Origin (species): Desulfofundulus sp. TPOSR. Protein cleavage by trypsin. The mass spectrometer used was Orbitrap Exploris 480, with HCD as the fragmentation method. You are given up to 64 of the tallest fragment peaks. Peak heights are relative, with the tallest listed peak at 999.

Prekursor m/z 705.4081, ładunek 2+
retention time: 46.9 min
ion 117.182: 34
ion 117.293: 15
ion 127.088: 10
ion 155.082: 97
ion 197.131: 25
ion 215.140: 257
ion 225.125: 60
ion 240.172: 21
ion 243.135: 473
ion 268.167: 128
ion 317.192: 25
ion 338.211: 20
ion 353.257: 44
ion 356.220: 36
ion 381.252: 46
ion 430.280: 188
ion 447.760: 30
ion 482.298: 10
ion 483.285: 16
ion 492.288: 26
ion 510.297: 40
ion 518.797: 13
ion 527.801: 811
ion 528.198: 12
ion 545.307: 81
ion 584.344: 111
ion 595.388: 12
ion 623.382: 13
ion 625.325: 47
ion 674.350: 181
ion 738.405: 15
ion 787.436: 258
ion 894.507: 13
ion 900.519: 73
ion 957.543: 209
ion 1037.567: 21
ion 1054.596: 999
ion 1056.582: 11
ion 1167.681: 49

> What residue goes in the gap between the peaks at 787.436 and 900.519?
With a residue mass of 113.084, leucine or isoleucine (L/I) matches the gap of 113.083.

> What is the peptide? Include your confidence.
  ELLPGLLEDLRAA, probability 0.99

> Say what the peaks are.
1054.596 = y(10), 527.801 = y(10)²⁺, 243.135 = b(2), 787.436 = y(7), 215.140 = a(2), 957.543 = y(9), 430.280 = y(4), 674.350 = y(6), 268.167 = int. LPG, 584.344 = y(11)²⁺, 155.082 = int. PG, 545.307 = y(5), 900.519 = y(8), 225.125 = b(2)-H2O, 1167.681 = y(11), 625.325 = int. PGLLED, 381.252 = int. LLPG, 510.297 = b(5), 356.220 = b(3), 492.288 = b(5)-H2O, 317.192 = y(3), 1037.567 = y(10)-NH3, 338.211 = b(3)-H2O, 518.797 = y(10)-H2O²⁺, 623.382 = b(6), 595.388 = a(6), 482.298 = a(5), 127.088 = int. PG-CO